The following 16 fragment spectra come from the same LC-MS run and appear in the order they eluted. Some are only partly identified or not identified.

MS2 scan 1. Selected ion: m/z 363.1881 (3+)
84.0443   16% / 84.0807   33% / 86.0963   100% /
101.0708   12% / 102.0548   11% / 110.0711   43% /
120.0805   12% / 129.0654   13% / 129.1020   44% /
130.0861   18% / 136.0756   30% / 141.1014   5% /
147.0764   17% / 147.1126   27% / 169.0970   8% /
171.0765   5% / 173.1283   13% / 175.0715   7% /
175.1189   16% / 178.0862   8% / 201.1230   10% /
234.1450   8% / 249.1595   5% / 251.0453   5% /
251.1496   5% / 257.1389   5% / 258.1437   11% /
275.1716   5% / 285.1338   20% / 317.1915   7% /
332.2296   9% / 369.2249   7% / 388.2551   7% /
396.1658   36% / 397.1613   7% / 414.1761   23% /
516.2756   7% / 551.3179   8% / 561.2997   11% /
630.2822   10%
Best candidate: HFELGGDK[+57.0215]K
Chance of being right: 75%
Alternatives: nothing close
Fragment ions:
84.0443   16% "imm E-H2O" / 84.0807   33% "imm K-NH3" / 86.0963   100% "imm L/I" /
101.0708   12% "?" / 102.0548   11% "imm E" / 110.0711   43% "imm H" /
120.0805   12% "imm F" / 129.0654   13% "?" / 129.1020   44% "y1-H2O" /
130.0861   18% "y1-NH3" / 136.0756   30% "?" / 141.1014   5% "?" /
147.0764   17% "?" / 147.1126   27% "y1" / 169.0970   8% "?" /
171.0765   5% "?" / 173.1283   13% "?" / 175.0715   7% "?" /
175.1189   16% "?" / 178.0862   8% "?" / 201.1230   10% "?" /
234.1450   8% "?" / 249.1595   5% "?" / 251.0453   5% "?" /
251.1496   5% "?" / 257.1389   5% "a2" / 258.1437   11% "?" /
275.1716   5% "?" / 285.1338   20% "b2" / 317.1915   7% "?" /
332.2296   9% "y2" / 369.2249   7% "?" / 388.2551   7% "?" /
396.1658   36% "b3-H2O" / 397.1613   7% "?" / 414.1761   23% "b3" /
516.2756   7% "?" / 551.3179   8% "?" / 561.2997   11% "y5" /
630.2822   10% "?"

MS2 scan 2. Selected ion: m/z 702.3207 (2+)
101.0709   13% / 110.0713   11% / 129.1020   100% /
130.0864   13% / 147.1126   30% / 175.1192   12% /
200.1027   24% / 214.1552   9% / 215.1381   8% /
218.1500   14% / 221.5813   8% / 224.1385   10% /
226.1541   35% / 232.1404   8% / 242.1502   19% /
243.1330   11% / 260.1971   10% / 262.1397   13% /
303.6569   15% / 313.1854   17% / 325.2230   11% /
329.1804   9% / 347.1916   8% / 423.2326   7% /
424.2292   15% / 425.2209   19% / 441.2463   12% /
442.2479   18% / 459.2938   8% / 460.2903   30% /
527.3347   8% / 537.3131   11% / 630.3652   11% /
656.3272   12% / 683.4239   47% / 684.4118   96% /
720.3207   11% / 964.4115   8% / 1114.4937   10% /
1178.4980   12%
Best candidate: PKVDDEPM[+15.9949]DVDK
Chance of being right: 99%
Alternatives: nothing close
Share of listed intensity explained: 33%
Residues whose order the peaks leave open: P1-K2, D4-E6, P7-V10
Fragment ions:
101.0709   13% "?" / 110.0713   11% "?" / 129.1020   100% "y1-H2O" /
130.0864   13% "y1-NH3" / 147.1126   30% "y1" / 175.1192   12% "?" /
200.1027   24% "?" / 214.1552   9% "?" / 215.1381   8% "?" /
218.1500   14% "?" / 221.5813   8% "?" / 224.1385   10% "?" /
226.1541   35% "b2" / 232.1404   8% "?" / 242.1502   19% "?" /
243.1330   11% "?" / 260.1971   10% "?" / 262.1397   13% "y2" /
303.6569   15% "?" / 313.1854   17% "?" / 325.2230   11% "b3" /
329.1804   9% "?" / 347.1916   8% "?" / 423.2326   7% "?" /
424.2292   15% "?" / 425.2209   19% "?" / 441.2463   12% "?" /
442.2479   18% "?" / 459.2938   8% "?" / 460.2903   30% "?" /
527.3347   8% "?" / 537.3131   11% "?" / 630.3652   11% "?" /
656.3272   12% "y6-CH4SO" / 683.4239   47% "?" / 684.4118   96% "?" /
720.3207   11% "y6" / 964.4115   8% "?" / 1114.4937   10% "y10-CH4SO" /
1178.4980   12% "y10"

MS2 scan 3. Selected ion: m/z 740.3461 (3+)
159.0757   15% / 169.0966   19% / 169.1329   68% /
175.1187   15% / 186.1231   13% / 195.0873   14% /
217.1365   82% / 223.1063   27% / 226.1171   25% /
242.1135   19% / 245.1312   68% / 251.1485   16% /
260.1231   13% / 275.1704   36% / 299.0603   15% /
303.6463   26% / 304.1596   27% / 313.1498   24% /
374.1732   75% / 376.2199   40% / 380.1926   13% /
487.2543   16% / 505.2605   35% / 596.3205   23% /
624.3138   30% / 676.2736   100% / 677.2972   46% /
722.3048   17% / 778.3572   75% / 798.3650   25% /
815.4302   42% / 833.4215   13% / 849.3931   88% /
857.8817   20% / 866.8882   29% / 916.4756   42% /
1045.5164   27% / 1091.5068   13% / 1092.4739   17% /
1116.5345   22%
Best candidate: LMELHGEGSSSGK[+57.0215]ATGDETGAK
Chance of being right: 35%
Alternatives: nothing close
Fragment ions:
159.0757   15% "internal TG" / 169.0966   19% "?" / 169.1329   68% "?" /
175.1187   15% "?" / 186.1231   13% "?" / 195.0873   14% "internal HG" /
217.1365   82% "a2" / 223.1063   27% "?" / 226.1171   25% "?" /
242.1135   19% "?" / 245.1312   68% "b2" / 251.1485   16% "internal LH" /
260.1231   13% "?" / 275.1704   36% "y3" / 299.0603   15% "?" /
303.6463   26% "?" / 304.1596   27% "?" / 313.1498   24% "?" /
374.1732   75% "b3" / 376.2199   40% "y4" / 380.1926   13% "internal ELH" /
487.2543   16% "b4" / 505.2605   35% "y5" / 596.3205   23% "a5" /
624.3138   30% "b5" / 676.2736   100% "?" / 677.2972   46% "?" /
722.3048   17% "?" / 778.3572   75% "y8" / 798.3650   25% "y17(2+)" /
815.4302   42% "?" / 833.4215   13% "?" / 849.3931   88% "y9" /
857.8817   20% "b17(2+)" / 866.8882   29% "y18(2+)" / 916.4756   42% "?" /
1045.5164   27% "?" / 1091.5068   13% "?" / 1092.4739   17% "?" /
1116.5345   22% "?"

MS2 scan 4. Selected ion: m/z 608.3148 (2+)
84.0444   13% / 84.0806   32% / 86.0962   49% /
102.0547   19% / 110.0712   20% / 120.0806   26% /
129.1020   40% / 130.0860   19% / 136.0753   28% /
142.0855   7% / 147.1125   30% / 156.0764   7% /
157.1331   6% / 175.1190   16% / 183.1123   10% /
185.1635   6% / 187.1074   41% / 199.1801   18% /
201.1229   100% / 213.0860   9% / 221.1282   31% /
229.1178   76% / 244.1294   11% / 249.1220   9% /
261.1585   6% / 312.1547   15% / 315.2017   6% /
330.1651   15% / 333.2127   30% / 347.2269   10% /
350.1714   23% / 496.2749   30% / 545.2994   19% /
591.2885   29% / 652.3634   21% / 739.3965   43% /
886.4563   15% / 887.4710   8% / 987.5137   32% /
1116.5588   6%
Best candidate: VETFSGVYK[+58.0055]K
Chance of being right: 75%
Alternatives: nothing close
Fragment ions:
84.0444   13% "imm E-H2O" / 84.0806   32% "imm K-NH3" / 86.0962   49% "?" /
102.0547   19% "imm E" / 110.0712   20% "?" / 120.0806   26% "imm F" /
129.1020   40% "y1-H2O" / 130.0860   19% "y1-NH3" / 136.0753   28% "imm Y" /
142.0855   7% "?" / 147.1125   30% "y1" / 156.0764   7% "?" /
157.1331   6% "?" / 175.1190   16% "?" / 183.1123   10% "?" /
185.1635   6% "?" / 187.1074   41% "?" / 199.1801   18% "?" /
201.1229   100% "a2" / 213.0860   9% "?" / 221.1282   31% "internal TF-CO" /
229.1178   76% "b2" / 244.1294   11% "internal SGV" / 249.1220   9% "internal TF" /
261.1585   6% "?" / 312.1547   15% "b3-H2O" / 315.2017   6% "y2-H2O" /
330.1651   15% "b3" / 333.2127   30% "y2" / 347.2269   10% "?" /
350.1714   23% "internal YK[+58.0055]" / 496.2749   30% "y3" / 545.2994   19% "?" /
591.2885   29% "?" / 652.3634   21% "y5" / 739.3965   43% "y6" /
886.4563   15% "y7" / 887.4710   8% "?" / 987.5137   32% "y8" /
1116.5588   6% "y9"

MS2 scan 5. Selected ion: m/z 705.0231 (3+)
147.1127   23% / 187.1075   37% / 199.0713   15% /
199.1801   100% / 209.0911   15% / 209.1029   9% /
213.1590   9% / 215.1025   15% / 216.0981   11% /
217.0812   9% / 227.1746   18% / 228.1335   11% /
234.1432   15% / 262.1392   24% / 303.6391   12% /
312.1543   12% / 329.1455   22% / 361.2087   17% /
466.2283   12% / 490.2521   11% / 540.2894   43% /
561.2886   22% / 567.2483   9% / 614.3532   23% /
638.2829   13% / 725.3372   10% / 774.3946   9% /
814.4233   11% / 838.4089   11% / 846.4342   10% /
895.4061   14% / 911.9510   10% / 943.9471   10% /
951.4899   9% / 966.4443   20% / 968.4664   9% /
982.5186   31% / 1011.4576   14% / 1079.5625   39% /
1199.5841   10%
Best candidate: IIGAK[+58.0055]DHASIQM[+15.9949]NVAEVDK
Chance of being right: 35%
Alternatives: nothing close
Fragment ions:
147.1127   23% "y1" / 187.1075   37% "?" / 199.0713   15% "?" /
199.1801   100% "a2" / 209.0911   15% "?" / 209.1029   9% "?" /
213.1590   9% "?" / 215.1025   15% "?" / 216.0981   11% "?" /
217.0812   9% "?" / 227.1746   18% "b2" / 228.1335   11% "?" /
234.1432   15% "?" / 262.1392   24% "y2" / 303.6391   12% "?" /
312.1543   12% "?" / 329.1455   22% "?" / 361.2087   17% "y3" /
466.2283   12% "?" / 490.2521   11% "y4" / 540.2894   43% "?" /
561.2886   22% "y5" / 567.2483   9% "?" / 614.3532   23% "?" /
638.2829   13% "?" / 725.3372   10% "?" / 774.3946   9% "y7" /
814.4233   11% "?" / 838.4089   11% "?" / 846.4342   10% "?" /
895.4061   14% "?" / 911.9510   10% "y17-CH4SO(2+)" / 943.9471   10% "y17(2+)" /
951.4899   9% "b9" / 966.4443   20% "?" / 968.4664   9% "?" /
982.5186   31% "?" / 1011.4576   14% "?" / 1079.5625   39% "?" /
1199.5841   10% "?"

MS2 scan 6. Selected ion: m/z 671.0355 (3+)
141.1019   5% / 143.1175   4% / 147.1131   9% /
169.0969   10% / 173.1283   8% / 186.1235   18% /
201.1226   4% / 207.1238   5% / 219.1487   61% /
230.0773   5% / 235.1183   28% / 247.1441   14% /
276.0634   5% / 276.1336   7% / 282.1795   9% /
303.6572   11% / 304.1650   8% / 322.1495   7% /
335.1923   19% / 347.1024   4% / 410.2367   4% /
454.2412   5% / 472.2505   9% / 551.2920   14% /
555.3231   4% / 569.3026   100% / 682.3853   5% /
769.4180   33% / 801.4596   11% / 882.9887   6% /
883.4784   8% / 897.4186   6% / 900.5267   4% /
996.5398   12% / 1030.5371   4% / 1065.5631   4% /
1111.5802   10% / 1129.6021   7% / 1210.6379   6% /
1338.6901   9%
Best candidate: VFGALK[+57.0215]GAVDGGLSIPHSTK
Chance of being right: 70%
Alternatives: nothing close
Fragment ions:
141.1019   5% "?" / 143.1175   4% "?" / 147.1131   9% "y1" /
169.0969   10% "?" / 173.1283   8% "internal LS-CO" / 186.1235   18% "?" /
201.1226   4% "internal LS" / 207.1238   5% "internal PH-CO" / 219.1487   61% "a2" /
230.0773   5% "internal DGG" / 235.1183   28% "internal PH" / 247.1441   14% "b2" /
276.0634   5% "?" / 276.1336   7% "internal FGA" / 282.1795   9% "?" /
303.6572   11% "?" / 304.1650   8% "b3" / 322.1495   7% "internal PHS" /
335.1923   19% "y3" / 347.1024   4% "?" / 410.2367   4% "?" /
454.2412   5% "y4-H2O" / 472.2505   9% "y4" / 551.2920   14% "y5-H2O" /
555.3231   4% "?" / 569.3026   100% "y5" / 682.3853   5% "y6" /
769.4180   33% "y7" / 801.4596   11% "b8" / 882.9887   6% "y18(2+)" /
883.4784   8% "?" / 897.4186   6% "?" / 900.5267   4% "b9" /
996.5398   12% "y10" / 1030.5371   4% "?" / 1065.5631   4% "?" /
1111.5802   10% "y11" / 1129.6021   7% "b12" / 1210.6379   6% "y12" /
1338.6901   9% "y14"

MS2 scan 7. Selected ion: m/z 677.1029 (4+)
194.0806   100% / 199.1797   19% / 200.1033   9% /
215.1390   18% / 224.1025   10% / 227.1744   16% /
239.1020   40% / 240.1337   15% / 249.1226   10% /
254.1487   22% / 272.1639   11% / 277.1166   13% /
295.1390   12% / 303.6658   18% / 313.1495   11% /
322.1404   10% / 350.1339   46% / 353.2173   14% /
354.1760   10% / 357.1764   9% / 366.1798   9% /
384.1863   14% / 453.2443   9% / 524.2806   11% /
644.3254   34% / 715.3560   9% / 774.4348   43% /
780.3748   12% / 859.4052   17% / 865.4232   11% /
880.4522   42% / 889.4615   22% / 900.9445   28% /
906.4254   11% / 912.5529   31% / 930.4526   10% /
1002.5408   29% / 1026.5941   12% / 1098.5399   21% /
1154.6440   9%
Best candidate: unassigned

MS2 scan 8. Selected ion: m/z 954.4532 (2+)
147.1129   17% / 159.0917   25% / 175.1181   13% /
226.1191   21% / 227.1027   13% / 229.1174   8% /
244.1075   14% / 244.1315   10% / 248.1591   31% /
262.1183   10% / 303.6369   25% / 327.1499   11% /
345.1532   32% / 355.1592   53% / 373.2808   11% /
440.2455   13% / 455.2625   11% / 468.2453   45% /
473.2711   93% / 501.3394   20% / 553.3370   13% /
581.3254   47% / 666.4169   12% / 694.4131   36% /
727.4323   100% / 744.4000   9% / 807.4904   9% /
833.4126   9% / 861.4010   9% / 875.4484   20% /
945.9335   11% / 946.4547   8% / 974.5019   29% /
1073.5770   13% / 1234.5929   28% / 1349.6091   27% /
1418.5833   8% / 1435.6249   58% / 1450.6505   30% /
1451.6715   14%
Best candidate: none found

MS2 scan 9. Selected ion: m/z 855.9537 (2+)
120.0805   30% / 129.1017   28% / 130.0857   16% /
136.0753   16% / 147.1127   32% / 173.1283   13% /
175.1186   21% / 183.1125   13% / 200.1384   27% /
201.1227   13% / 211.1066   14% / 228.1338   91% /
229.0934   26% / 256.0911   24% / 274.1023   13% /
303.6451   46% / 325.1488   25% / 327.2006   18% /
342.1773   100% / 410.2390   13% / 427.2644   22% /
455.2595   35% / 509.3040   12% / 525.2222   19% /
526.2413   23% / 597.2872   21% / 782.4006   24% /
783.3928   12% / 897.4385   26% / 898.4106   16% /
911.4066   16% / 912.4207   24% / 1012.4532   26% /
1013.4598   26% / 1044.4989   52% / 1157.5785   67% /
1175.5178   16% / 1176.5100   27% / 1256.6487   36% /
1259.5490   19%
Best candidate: LNNLVLFDK[+57.0215]ATYDK
Chance of being right: 75%
Alternatives: nothing close
Fragment ions:
120.0805   30% "imm F" / 129.1017   28% "y1-H2O" / 130.0857   16% "y1-NH3" /
136.0753   16% "imm Y" / 147.1127   32% "y1" / 173.1283   13% "?" /
175.1186   21% "?" / 183.1125   13% "?" / 200.1384   27% "a2" /
201.1227   13% "?" / 211.1066   14% "b2-NH3" / 228.1338   91% "b2" /
229.0934   26% "internal NN" / 256.0911   24% "?" / 274.1023   13% "?" /
303.6451   46% "?" / 325.1488   25% "b3-NH3" / 327.2006   18% "internal NLV" /
342.1773   100% "b3" / 410.2390   13% "?" / 427.2644   22% "a4" /
455.2595   35% "b4" / 509.3040   12% "?" / 525.2222   19% "?" /
526.2413   23% "?" / 597.2872   21% "y5" / 782.4006   24% "y6" /
783.3928   12% "?" / 897.4385   26% "y7" / 898.4106   16% "?" /
911.4066   16% "?" / 912.4207   24% "?" / 1012.4532   26% "?" /
1013.4598   26% "?" / 1044.4989   52% "y8" / 1157.5785   67% "y9" /
1175.5178   16% "?" / 1176.5100   27% "?" / 1256.6487   36% "y10" /
1259.5490   19% "?"

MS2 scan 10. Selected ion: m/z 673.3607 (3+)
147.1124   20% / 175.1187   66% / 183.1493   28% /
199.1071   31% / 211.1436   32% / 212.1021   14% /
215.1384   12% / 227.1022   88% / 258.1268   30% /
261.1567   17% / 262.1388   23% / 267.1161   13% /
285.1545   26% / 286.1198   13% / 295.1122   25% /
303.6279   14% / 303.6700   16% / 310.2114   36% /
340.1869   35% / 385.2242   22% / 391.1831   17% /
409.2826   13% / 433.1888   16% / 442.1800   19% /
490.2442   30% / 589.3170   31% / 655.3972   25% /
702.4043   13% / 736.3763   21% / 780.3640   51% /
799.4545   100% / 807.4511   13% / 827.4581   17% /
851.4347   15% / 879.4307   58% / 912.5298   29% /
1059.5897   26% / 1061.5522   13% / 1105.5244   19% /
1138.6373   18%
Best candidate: no peptide assigned

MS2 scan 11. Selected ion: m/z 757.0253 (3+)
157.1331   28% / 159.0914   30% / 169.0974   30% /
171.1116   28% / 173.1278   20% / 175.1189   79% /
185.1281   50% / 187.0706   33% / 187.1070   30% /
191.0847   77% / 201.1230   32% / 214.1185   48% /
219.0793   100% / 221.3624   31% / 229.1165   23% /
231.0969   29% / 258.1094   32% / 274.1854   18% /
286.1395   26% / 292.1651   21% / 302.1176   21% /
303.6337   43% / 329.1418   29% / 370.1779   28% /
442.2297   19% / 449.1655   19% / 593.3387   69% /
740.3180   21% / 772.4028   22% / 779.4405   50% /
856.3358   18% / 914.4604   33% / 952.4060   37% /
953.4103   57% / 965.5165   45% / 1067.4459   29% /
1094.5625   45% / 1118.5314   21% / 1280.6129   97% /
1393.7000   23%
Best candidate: M[+15.9949]ATEVAADALGEEWK[+58.0055]GYVVR
Chance of being right: 75%
Alternatives: nothing close
Fragment ions:
157.1331   28% "internal AL-CO" / 159.0914   30% "imm W" / 169.0974   30% "?" /
171.1116   28% "internal VA" / 173.1278   20% "?" / 175.1189   79% "y1" /
185.1281   50% "internal AL" / 187.0706   33% "internal AD" / 187.1070   30% "?" /
191.0847   77% "a2" / 201.1230   32% "internal EV-CO" / 214.1185   48% "?" /
219.0793   100% "b2" / 221.3624   31% "?" / 229.1165   23% "internal EV" /
231.0969   29% "internal TE" / 258.1094   32% "internal AAD" / 274.1854   18% "y2" /
286.1395   26% "?" / 292.1651   21% "?" / 302.1176   21% "b3-H2O" /
303.6337   43% "?" / 329.1418   29% "internal AADA" / 370.1779   28% "?" /
442.2297   19% "?" / 449.1655   19% "b4" / 593.3387   69% "y5" /
740.3180   21% "?" / 772.4028   22% "?" / 779.4405   50% "y6" /
856.3358   18% "?" / 914.4604   33% "?" / 952.4060   37% "?" /
953.4103   57% "?" / 965.5165   45% "y7" / 1067.4459   29% "?" /
1094.5625   45% "y8" / 1118.5314   21% "?" / 1280.6129   97% "y10" /
1393.7000   23% "y11"

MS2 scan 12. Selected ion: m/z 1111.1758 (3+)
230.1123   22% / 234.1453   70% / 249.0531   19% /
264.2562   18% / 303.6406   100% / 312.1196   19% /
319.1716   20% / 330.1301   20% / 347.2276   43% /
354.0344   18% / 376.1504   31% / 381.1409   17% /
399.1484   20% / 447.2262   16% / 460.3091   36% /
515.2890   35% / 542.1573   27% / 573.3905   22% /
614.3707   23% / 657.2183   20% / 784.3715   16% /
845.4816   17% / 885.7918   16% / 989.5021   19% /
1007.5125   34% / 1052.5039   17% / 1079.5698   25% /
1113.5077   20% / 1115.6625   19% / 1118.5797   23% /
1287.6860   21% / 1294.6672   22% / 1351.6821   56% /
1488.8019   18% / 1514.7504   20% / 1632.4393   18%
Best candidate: EAESC[+57.0215]DC[+57.0215]LQGFQMTHSLGGGTGSGMGTLLISK picked at isotope +2
Chance of being right: 60%
Alternatives: nothing close
Fragment ions:
230.1123   22% "?" / 234.1453   70% "y2" / 249.0531   19% "?" /
264.2562   18% "?" / 303.6406   100% "?" / 312.1196   19% "b3-H2O" /
319.1716   20% "?" / 330.1301   20% "b3" / 347.2276   43% "y3" /
354.0344   18% "?" / 376.1504   31% "?" / 381.1409   17% "?" /
399.1484   20% "b4-H2O" / 447.2262   16% "?" / 460.3091   36% "y4" /
515.2890   35% "?" / 542.1573   27% "?" / 573.3905   22% "y5" /
614.3707   23% "?" / 657.2183   20% "?" / 784.3715   16% "?" /
845.4816   17% "y8-NH3" / 885.7918   16% "?" / 989.5021   19% "?" /
1007.5125   34% "?" / 1052.5039   17% "?" / 1079.5698   25% "?" /
1113.5077   20% "?" / 1115.6625   19% "?" / 1118.5797   23% "?" /
1287.6860   21% "?" / 1294.6672   22% "?" / 1351.6821   56% "?" /
1488.8019   18% "?" / 1514.7504   20% "?" / 1632.4393   18% "?"

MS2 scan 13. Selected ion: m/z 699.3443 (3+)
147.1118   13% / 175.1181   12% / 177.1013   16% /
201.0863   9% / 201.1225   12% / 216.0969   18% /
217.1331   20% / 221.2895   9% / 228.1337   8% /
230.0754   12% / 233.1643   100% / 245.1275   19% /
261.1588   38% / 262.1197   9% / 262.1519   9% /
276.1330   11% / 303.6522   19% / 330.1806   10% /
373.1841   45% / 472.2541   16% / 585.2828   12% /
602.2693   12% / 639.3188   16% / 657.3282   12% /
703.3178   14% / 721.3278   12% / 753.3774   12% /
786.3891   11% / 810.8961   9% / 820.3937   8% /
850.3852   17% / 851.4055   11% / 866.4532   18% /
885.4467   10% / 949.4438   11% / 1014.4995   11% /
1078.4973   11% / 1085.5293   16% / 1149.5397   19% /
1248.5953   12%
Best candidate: FLSQPFQVAEVFTGH[+57.0215]M[+15.9949]GK
Chance of being right: 75%
Alternatives: nothing close
Fragment ions:
147.1118   13% "y1" / 175.1181   12% "?" / 177.1013   16% "?" /
201.0863   9% "internal AE" / 201.1225   12% "internal LS" / 216.0969   18% "internal SQ" /
217.1331   20% "internal PF-CO" / 221.2895   9% "?" / 228.1337   8% "internal QV" /
230.0754   12% "?" / 233.1643   100% "a2" / 245.1275   19% "internal PF" /
261.1588   38% "b2" / 262.1197   9% "?" / 262.1519   9% "?" /
276.1330   11% "internal FQ" / 303.6522   19% "?" / 330.1806   10% "b3-H2O" /
373.1841   45% "internal QPF" / 472.2541   16% "internal PFQV" / 585.2828   12% "?" /
602.2693   12% "y5" / 639.3188   16% "y6-CH4SO" / 657.3282   12% "?" /
703.3178   14% "y6" / 721.3278   12% "?" / 753.3774   12% "?" /
786.3891   11% "y7-CH4SO" / 810.8961   9% "y14(2+)" / 820.3937   8% "?" /
850.3852   17% "y7" / 851.4055   11% "?" / 866.4532   18% "?" /
885.4467   10% "?" / 949.4438   11% "y8" / 1014.4995   11% "y9-CH4SO" /
1078.4973   11% "y9" / 1085.5293   16% "y10-CH4SO" / 1149.5397   19% "y10" /
1248.5953   12% "y11"

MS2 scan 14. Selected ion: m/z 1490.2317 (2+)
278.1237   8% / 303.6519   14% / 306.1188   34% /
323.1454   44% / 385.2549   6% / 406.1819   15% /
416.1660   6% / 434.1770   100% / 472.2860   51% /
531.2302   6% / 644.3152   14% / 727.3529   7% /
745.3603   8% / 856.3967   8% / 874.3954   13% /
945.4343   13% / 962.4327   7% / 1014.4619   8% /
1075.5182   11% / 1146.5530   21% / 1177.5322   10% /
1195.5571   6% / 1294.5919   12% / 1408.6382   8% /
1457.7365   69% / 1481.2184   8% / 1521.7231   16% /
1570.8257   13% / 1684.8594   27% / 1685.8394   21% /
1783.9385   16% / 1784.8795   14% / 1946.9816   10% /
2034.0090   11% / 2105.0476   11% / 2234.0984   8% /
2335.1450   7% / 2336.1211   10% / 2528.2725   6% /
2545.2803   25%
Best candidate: ADHQ[-17.0265]PLTEASYVNLPTIALC[+57.0215]NTDSPLR
Chance of being right: 70%
Alternatives: nothing close
Fragment ions:
278.1237   8% "?" / 303.6519   14% "?" / 306.1188   34% "b3-H2O" /
323.1454   44% "?" / 385.2549   6% "y3" / 406.1819   15% "?" /
416.1660   6% "?" / 434.1770   100% "?" / 472.2860   51% "y4" /
531.2302   6% "?" / 644.3152   14% "?" / 727.3529   7% "?" /
745.3603   8% "?" / 856.3967   8% "?" / 874.3954   13% "?" /
945.4343   13% "?" / 962.4327   7% "y8" / 1014.4619   8% "?" /
1075.5182   11% "y9" / 1146.5530   21% "y10" / 1177.5322   10% "?" /
1195.5571   6% "?" / 1294.5919   12% "?" / 1408.6382   8% "?" /
1457.7365   69% "y13" / 1481.2184   8% "precursor-H2O(2+)" / 1521.7231   16% "?" /
1570.8257   13% "y14" / 1684.8594   27% "y15" / 1685.8394   21% "?" /
1783.9385   16% "y16" / 1784.8795   14% "?" / 1946.9816   10% "y17" /
2034.0090   11% "y18" / 2105.0476   11% "y19" / 2234.0984   8% "y20" /
2335.1450   7% "y21" / 2336.1211   10% "?" / 2528.2725   6% "y23-NH3" /
2545.2803   25% "y23"

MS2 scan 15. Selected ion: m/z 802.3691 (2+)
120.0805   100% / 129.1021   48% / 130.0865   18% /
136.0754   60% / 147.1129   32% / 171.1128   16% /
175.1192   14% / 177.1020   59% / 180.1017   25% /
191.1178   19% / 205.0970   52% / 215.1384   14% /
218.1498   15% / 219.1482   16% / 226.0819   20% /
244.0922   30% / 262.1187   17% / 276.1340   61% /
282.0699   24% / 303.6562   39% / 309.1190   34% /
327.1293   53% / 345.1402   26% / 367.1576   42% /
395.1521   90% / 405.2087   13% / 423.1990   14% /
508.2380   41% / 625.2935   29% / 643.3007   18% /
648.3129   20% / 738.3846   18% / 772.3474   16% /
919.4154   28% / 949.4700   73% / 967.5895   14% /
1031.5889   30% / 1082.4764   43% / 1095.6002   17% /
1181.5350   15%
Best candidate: GFAFVYFENVD[-18.0106]DAK
Chance of being right: 50%
Alternatives: GFAFVYFENVDD[-18.0106]AK (confidence 35%)
Localization is not certain.
Fragment ions, taking the likeliest candidate:
120.0805   100% "imm F" / 129.1021   48% "y1-H2O" / 130.0865   18% "y1-NH3" /
136.0754   60% "imm Y" / 147.1129   32% "y1" / 171.1128   16% "?" /
175.1192   14% "?" / 177.1020   59% "a2" / 180.1017   25% "?" /
191.1178   19% "?" / 205.0970   52% "b2" / 215.1384   14% "?" /
218.1498   15% "y2" / 219.1482   16% "?" / 226.0819   20% "internal EN-H2O" /
244.0922   30% "internal EN" / 262.1187   17% "?" / 276.1340   61% "b3" /
282.0699   24% "?" / 303.6562   39% "?" / 309.1190   34% "?" /
327.1293   53% "?" / 345.1402   26% "?" / 367.1576   42% "?" /
395.1521   90% "?" / 405.2087   13% "?" / 423.1990   14% "b4" /
508.2380   41% "?" / 625.2935   29% "y6-H2O" / 643.3007   18% "y6" /
648.3129   20% "?" / 738.3846   18% "?" / 772.3474   16% "y7" /
919.4154   28% "y8" / 949.4700   73% "?" / 967.5895   14% "?" /
1031.5889   30% "?" / 1082.4764   43% "y9" / 1095.6002   17% "?" /
1181.5350   15% "?"

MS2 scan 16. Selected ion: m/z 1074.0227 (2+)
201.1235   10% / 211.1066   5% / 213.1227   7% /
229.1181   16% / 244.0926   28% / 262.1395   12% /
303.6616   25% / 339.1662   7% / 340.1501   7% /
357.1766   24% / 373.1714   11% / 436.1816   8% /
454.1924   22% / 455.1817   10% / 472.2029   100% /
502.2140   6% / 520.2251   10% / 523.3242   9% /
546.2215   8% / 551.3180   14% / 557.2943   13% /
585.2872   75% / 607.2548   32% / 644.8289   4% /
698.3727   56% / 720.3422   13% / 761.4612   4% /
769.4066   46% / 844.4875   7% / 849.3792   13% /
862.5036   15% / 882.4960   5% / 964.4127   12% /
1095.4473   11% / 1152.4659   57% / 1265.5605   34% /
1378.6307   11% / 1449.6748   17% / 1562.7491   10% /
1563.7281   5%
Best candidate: [+27.9949]-SLQDIIAILGMDELSEEDK
Chance of being right: 90%
Alternatives: nothing close
Share of listed intensity explained: 86%
Residues whose order the peaks leave open: S1-L2, D18-K19
Fragment ions:
201.1235   10% "a2" / 211.1066   5% "b2-H2O" / 213.1227   7% "?" /
229.1181   16% "b2" / 244.0926   28% "internal QD" / 262.1395   12% "y2" /
303.6616   25% "?" / 339.1662   7% "b3-H2O" / 340.1501   7% "b3-NH3" /
357.1766   24% "b3" / 373.1714   11% "y3-H2O" / 436.1816   8% "?" /
454.1924   22% "b4-H2O" / 455.1817   10% "b4-NH3" / 472.2029   100% "b4" /
502.2140   6% "y4-H2O" / 520.2251   10% "y4" / 523.3242   9% "?" /
546.2215   8% "?" / 551.3180   14% "?" / 557.2943   13% "a5" /
585.2872   75% "b5" / 607.2548   32% "y5" / 644.8289   4% "?" /
698.3727   56% "b6" / 720.3422   13% "y6" / 761.4612   4% "?" /
769.4066   46% "b7" / 844.4875   7% "?" / 849.3792   13% "y7" /
862.5036   15% "?" / 882.4960   5% "b8" / 964.4127   12% "y8" /
1095.4473   11% "y9" / 1152.4659   57% "y10" / 1265.5605   34% "y11" /
1378.6307   11% "y12" / 1449.6748   17% "y13" / 1562.7491   10% "y14" /
1563.7281   5% "?"

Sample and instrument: Organisms in this study: Caenorhabditis elegans and Homo sapiens. The protease here was trypsin. Mass spectrometer: Q Exactive HF. Fragmentation method: HCD.